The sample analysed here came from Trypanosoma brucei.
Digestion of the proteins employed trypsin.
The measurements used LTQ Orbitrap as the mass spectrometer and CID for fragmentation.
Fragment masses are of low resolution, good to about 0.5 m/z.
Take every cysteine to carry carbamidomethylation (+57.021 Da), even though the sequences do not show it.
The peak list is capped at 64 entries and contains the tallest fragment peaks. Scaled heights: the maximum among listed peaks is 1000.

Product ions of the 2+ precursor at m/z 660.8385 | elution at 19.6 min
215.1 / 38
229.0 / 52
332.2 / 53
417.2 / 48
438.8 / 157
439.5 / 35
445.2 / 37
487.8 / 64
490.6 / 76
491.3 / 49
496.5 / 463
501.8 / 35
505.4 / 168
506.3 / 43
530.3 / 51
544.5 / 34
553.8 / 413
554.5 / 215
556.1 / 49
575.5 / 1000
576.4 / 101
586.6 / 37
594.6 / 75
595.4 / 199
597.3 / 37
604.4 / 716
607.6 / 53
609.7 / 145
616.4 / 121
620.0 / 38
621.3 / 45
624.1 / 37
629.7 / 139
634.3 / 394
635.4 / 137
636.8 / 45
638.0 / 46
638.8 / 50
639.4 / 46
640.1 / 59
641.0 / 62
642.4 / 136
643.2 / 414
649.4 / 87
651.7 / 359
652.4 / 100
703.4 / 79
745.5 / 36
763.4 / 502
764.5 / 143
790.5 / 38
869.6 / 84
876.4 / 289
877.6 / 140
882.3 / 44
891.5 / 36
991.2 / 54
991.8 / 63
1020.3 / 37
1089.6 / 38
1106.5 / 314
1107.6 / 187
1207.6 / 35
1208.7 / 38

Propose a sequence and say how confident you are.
{"ITDDLEETTKR": 0.99}

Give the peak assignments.
505.4 = y4; 634.3 = y5 +E; 763.4 = y6 +E; 876.4 = y7 +L; 438.8 = y7^2+; 496.5 = y8^2+ +D; 1106.5 = y9 +D; 553.8 = y9^2+; 1207.6 = y10 +T; 604.4 = y10^2+; 215.1 = b2 +IT; 445.2 = b4 +DD; 616.4 = y5-18; 1089.6 = y9-17; 595.4 = y10-18^2+; 417.2 = a4; 530.3 = a5; 651.7 = precursor-18^2+; 506.3 = y4 iso1; 635.4 = y5 iso1; 764.5 = y6 iso1; 1107.6 = y9 iso1

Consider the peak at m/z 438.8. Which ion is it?
m/z 438.8 represents y7^2+, namely the last 7 residues (LEETTKR), charge 2+.

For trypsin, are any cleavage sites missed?
Cleavage did not occur after K10; the total is 1.

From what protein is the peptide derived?
Ribonuclease L inhibitor, putative (Tb10.70.6290, Q38C78), residues 342 to 352.